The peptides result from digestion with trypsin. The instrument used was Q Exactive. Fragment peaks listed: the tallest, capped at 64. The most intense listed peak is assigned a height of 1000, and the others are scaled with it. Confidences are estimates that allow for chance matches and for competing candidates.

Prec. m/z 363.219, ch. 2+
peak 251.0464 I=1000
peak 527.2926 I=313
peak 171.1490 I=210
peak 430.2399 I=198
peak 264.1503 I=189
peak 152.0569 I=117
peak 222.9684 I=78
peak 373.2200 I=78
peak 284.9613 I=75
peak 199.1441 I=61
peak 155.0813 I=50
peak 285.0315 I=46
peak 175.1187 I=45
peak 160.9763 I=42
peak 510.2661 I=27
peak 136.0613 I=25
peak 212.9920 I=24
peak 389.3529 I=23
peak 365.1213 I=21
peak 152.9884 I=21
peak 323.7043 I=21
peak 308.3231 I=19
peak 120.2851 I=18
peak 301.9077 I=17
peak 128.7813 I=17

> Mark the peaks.
175.1187 is y1 +R | 373.2200 is y3 +PT | 430.2399 is y4 +G | 527.2926 is y5 +P | 264.1503 is y5++ | 199.1441 is b2 +VV | 510.2661 is y5-NH3 | 171.1490 is a2 | 155.0813 is internal PG

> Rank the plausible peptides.
* VVPGPTR	probable